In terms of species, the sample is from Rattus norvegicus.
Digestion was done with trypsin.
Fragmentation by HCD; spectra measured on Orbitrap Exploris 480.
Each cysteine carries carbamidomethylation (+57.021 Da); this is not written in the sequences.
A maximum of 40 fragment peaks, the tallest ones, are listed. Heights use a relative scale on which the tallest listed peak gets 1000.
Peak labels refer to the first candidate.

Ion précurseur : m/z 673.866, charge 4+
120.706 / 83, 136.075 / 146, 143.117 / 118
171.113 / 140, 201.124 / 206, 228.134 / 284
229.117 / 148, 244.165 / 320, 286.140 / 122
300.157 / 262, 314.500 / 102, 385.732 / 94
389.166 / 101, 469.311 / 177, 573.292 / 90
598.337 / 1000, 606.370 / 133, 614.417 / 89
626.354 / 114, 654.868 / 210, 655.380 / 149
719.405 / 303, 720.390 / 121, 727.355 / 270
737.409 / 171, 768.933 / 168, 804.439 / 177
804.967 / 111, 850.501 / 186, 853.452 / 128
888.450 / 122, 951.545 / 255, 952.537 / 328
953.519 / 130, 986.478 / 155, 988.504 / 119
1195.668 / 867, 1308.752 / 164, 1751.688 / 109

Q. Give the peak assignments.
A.
* 244.165 = y_2
* 469.311 = y_4
* 606.370 = y_5
* 737.409 = y_6
* 850.501 = y_7
* 951.545 = y_8
* 1195.668 = y_10
* 598.337 = y_10²⁺
* 1308.752 = y_11
* 654.868 = y_11²⁺
* 719.405 = y_12²⁺
* 768.933 = y_13²⁺
* 804.439 = y_14²⁺
* 228.134 = b_3
* 626.354 = b_7
* 986.478 = b_11
* 720.390 = y_6-NH3
* 853.452 = b_10-H2O
* 143.117 = int. GL-CO
* 171.113 = int. GL
* 201.124 = int. DL-CO
* 229.117 = int. DL
* 286.140 = int. LGD
* 300.157 = int. DLA
* 389.166 = int. SSDV
* 727.355 = int. PFTLMH

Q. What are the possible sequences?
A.
1. GGLLGDLASSDVAVELPFTLMHPKPK: 0.99

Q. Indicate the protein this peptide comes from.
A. Beta-arrestin-1 (Arrb1, P29066), residues 332 to 357.

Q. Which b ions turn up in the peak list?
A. b3, b7 and b11.